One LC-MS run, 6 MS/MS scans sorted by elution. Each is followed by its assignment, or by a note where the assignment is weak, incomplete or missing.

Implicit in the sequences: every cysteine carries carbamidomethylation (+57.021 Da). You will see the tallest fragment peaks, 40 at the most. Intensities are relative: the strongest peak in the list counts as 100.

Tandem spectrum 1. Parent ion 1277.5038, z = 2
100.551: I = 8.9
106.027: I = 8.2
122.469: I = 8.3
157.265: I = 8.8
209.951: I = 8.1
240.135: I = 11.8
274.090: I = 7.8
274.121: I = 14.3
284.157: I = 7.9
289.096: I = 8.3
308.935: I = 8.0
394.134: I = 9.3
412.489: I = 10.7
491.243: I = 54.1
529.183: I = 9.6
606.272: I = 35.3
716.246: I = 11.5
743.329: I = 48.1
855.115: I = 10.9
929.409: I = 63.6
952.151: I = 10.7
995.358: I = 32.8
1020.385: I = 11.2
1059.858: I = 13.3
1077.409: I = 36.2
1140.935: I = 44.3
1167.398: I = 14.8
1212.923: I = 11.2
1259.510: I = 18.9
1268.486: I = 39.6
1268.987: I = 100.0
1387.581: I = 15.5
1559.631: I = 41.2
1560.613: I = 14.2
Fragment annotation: 491.24 (y4); 606.27 (y5 +D); 743.33 (y6 +H); 929.41 (y7 +W); 1259.51 (y10 +TND); 1387.58 (y11 +Q); 1559.63 (y13 +GD); 1140.94 (y20++); 274.12 (b2 +LC); 995.36 (b9); 1167.40 (b11 +GD); 716.25 (b7-NH3); 1268.49 (parent-H2O++); 1268.99 (parent-NH3++); 289.10 (int(CGA))
Potential peptides:
* LCGACGNFDGDQTNDWHDSQEK | 90%
Cleavages seen: 8 of 21 | Protein: IgGFc-binding protein (FCGBP, Q9Y6R7) | Organism: Homo sapiens

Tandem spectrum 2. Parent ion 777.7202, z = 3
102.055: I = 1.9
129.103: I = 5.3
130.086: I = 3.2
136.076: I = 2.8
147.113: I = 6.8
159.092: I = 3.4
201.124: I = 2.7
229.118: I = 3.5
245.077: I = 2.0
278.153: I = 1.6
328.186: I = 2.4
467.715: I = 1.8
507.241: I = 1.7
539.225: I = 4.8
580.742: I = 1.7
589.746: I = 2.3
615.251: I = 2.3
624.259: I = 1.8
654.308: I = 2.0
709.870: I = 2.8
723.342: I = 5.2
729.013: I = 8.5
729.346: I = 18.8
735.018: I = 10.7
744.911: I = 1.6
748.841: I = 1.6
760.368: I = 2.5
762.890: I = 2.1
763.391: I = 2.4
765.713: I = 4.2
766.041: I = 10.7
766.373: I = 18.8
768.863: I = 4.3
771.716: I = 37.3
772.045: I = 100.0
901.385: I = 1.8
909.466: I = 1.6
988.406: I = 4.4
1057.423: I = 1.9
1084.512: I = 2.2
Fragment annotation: 147.11 (y1 +K); 129.10 (y1-H2O); 130.09 (y1-NH3); 1084.51 (b17-NH3++); 771.72 (parent-H2O+++); 772.05 (parent-NH3+++); 102.06 (E immonium)
Potential peptides:
* QQEEEAERLRRIQEEMEK | 60%
* anything else | 40%

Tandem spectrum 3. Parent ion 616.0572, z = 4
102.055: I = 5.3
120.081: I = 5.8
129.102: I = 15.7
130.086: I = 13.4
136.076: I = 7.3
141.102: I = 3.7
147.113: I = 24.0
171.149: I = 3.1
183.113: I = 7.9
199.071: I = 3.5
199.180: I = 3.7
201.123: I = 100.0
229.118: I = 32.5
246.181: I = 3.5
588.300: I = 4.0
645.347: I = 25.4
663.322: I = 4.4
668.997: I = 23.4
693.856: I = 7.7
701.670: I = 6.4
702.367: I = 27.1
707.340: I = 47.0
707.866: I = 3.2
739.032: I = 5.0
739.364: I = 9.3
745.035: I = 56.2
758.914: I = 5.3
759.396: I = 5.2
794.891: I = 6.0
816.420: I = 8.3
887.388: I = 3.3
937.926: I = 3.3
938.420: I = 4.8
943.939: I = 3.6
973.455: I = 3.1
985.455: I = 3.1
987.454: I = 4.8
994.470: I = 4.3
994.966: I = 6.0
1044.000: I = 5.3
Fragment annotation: 147.11 (y1 +K); 246.18 (y2 +V); 645.35 (y10++); 588.30 (y14+++); 669.00 (y16+++ +NQ); 707.34 (y17+++ +D); 745.04 (y18+++ +L); 229.12 (b2 +DL); 129.10 (y1-H2O); 130.09 (y1-NH3); 994.47 (y16-NH3++); 201.12 (a2); 102.06 (E immonium); 994.97 (y16-NH3++ isotope)
Potential peptides:
* DLLDNQSQEEQRREMLETVK | 90%
Cleavages seen: 7 of 19 | Protein: Eukaryotic translation initiation factor 4 gamma 3 (EIF4G3, O43432) | Organism: Homo sapiens

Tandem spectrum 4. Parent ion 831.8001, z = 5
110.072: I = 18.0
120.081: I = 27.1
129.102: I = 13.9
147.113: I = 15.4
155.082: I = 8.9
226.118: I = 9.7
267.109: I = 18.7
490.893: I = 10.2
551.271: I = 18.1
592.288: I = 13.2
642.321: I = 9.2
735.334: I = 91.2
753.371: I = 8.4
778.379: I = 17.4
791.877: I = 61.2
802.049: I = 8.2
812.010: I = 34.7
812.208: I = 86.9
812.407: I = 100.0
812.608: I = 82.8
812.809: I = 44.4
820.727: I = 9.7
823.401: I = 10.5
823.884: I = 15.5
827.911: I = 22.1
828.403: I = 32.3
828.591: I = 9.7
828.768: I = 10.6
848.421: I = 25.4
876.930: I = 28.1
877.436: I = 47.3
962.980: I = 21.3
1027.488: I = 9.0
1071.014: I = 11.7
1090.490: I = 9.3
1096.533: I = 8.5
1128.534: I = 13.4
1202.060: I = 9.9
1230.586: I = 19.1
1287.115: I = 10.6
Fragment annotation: 147.11 (y1 +K); 877.44 (y8); 551.27 (y10++ +SH); 778.38 (y14++); 827.91 (y15++ +V); 962.98 (y18++ +GNV); 642.32 (y18+++); 1027.49 (y19++ +E); 1071.01 (y20++ +S); 1128.53 (y21++ +D); 1202.06 (y22++ +F); 1230.59 (y23++ +G); 820.73 (y23+++); 1287.12 (y24++ +L); 267.11 (b2 +HE); 592.29 (b11++); 735.33 (b14++ +GND); 791.88 (b15++ +I); 848.42 (b16++ +L); 876.93 (b17++ +G); 129.10 (y1-H2O); 828.40 (parent-NH3^5); 110.07 (H immonium); 120.08 (F immonium)
Potential peptides:
* HEIESGRTSSVGNDILGFDSEGNVVNKPDSHGGSLEWTK | 90%
Cleavages seen: 15 of 38 | Protein: GTP-binding protein 1 (GTPBP1, O00178) | Organism: Homo sapiens

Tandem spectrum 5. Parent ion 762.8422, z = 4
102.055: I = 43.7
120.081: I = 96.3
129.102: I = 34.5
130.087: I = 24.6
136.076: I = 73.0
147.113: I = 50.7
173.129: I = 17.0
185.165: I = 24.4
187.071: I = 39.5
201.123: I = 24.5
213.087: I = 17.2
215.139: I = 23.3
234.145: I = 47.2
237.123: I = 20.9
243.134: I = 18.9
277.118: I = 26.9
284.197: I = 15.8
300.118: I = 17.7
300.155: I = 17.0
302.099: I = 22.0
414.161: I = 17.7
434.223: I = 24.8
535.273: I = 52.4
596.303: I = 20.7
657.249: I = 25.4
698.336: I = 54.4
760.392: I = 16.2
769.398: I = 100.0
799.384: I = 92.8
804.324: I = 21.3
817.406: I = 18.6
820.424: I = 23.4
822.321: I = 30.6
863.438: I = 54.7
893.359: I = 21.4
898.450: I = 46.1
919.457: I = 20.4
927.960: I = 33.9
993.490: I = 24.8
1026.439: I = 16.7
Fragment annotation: 147.11 (y1 +K); 234.15 (y2 +S); 434.22 (y4 +AE); 535.27 (y5 +T); 698.34 (y6 +Y); 799.38 (y7 +T); 898.45 (y8 +V); 769.40 (y14++); 863.44 (y16++ +ST); 927.96 (y17++ +E); 129.10 (y1-H2O); 130.09 (y1-NH3); 760.39 (y14-H2O++); 657.25 (b6-H2O); 804.32 (b7-H2O); 102.06 (a1); 173.13 (int(VT-CO)); 187.07 (int(AN(+0.98))); 201.12 (int(VT)); 277.12 (int(FE)); 300.16 (int(TPT)); 302.10 (int(EDG)); 120.08 (F immonium); 136.08 (Y immonium)
Potential peptides:
* EPFEDGFAN(+0.98)GEESTPTRDAVVTYTAESK | 90%
Cleavages seen: 10 of 27 | Protein: Solute carrier family 12 member 2 (SLC12A2, P55011) | Organism: Homo sapiens

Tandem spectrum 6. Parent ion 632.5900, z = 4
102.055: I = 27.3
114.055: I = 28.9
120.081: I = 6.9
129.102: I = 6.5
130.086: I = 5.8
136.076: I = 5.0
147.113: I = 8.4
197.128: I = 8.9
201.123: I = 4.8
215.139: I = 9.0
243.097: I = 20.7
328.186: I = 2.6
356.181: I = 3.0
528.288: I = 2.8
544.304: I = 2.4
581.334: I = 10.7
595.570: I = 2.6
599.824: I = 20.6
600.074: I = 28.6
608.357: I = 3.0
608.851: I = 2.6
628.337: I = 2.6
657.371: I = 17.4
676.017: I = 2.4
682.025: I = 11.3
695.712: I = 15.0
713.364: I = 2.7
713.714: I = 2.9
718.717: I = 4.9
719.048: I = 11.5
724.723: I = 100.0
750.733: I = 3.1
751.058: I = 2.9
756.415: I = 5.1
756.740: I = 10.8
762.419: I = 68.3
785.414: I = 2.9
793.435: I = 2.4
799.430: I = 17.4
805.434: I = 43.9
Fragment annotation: 147.11 (y1 +K); 608.36 (y9++); 581.33 (y13+++); 657.37 (y15+++ +LD); 695.71 (y16+++ +D); 724.72 (y17+++ +S); 762.42 (y18+++ +I); 805.43 (y19+++ +E); 114.06 (b1 +(+42.01)-A); 243.10 (b2 +E); 356.18 (b3 +I); 676.02 (b16+++); 129.10 (y1-H2O); 130.09 (y1-NH3); 328.19 (a3); 628.34 (parent-NH3++++); 201.12 (int(IS)); 102.06 (E immonium)
Potential peptides:
* (+42.01)-AEISDLDRQIEQLRRCELIK | 99%
Cleavages seen: 9 of 19 | Protein: Serine/threonine-protein phosphatase 4 catalytic subunit (PPP4C, P60510) | Organism: Homo sapiens

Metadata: Sample from Homo sapiens. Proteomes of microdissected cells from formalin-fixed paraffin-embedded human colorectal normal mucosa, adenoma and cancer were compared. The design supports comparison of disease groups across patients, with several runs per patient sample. Recorded for this sample: material: colorectal tissue, microdissected cells (FFPE); clinical group: adenoma. The digest was prepared with trypsin. Fragmentation used: HCD.